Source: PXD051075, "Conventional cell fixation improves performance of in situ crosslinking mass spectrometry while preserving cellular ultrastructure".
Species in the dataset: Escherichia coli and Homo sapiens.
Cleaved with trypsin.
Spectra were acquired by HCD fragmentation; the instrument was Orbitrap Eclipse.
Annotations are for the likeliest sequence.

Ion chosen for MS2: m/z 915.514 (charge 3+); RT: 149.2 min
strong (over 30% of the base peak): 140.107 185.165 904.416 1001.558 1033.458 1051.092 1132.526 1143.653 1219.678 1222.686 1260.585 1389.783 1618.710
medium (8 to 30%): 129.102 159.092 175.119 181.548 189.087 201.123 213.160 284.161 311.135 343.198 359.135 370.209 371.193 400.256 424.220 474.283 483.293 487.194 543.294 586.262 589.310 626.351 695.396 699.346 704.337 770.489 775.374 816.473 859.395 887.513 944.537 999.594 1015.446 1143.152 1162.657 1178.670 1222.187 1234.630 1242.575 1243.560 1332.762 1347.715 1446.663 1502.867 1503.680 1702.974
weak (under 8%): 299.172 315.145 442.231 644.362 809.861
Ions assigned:
400.256	y4
770.489	y7 +TLR
999.594	y9 +TQ
1162.657	y10 +Y
1219.678	y11 +G
1332.762	y12 +L
1389.783	y13 +G
695.396	y13^2+
1502.867	y14 +I
1702.974	y16 +SL
887.513	y17^2+ +A
944.537	y18^2+ +N
1001.558	y19^2+ +N
1051.092	y20^2+ +V
1143.152	y21^2+ +K(+56.03)
1178.670	y22^2+ +A
1222.187	y23^2+ +S
189.087	b2 +TS
644.362	b6
129.102	y1-H2O
284.161	b3-H2O
371.193	b4-H2O
442.231	b5-H2O
626.351	b6-H2O
343.198	internal SAK(+56.03)
1143.653	y21^2+ isotope
1222.686	y23^2+ isotope
Best candidate: TSLSAK(+56.03)VNNASLIGLGYTQTLRPGVK, probability 90%
Chemical formula: C121H206N34O38
Calculated mass: 2743.5232 Da
Share of listed intensity explained: 41%
Organism: Homo sapiens
Residues the ladder does not order: T1-S2, S11-L12, T18-Q19, T20-R22, P23-K26